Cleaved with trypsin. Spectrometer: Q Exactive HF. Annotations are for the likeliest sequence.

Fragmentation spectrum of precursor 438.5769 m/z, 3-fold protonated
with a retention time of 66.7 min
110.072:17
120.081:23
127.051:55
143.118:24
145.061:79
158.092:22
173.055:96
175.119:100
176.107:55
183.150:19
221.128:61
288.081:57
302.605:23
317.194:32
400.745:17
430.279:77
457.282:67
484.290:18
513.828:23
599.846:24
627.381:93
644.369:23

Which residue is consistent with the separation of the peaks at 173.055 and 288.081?
With a residue mass of 115.027, aspartate (D) matches the gap of 115.026.

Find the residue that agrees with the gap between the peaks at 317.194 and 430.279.
Between the peaks lies a gap of 113.085, matching leucine or isoleucine (L/I), for which the residue mass is 113.084.

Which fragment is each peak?
145.061: a2; 158.092: y1-NH3; 173.055: b2; 175.119: y1; 288.081: b3; 317.194: y3; 400.745: y7++; 430.279: y4; 457.282: y8++; 484.290: int IRVD; 513.828: y9++; 599.846: y11++; 644.369: y6

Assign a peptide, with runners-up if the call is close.
DGDLIRVDIAAR - confident

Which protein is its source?
Dihydroxy-acid dehydratase (ilvD, A0A4Y3QME5, Microbacterium testaceum), residues 514 to 525 (not unique: other genes encoding it, 1).

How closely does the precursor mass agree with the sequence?
Theoretical m/z 438.5772; mass error -0.8 ppm.

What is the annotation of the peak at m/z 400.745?
Ion y7++ is the peak at m/z 400.745: the last 7 residues (RVDIAAR), charge 2+.

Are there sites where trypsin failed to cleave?
1: after R6.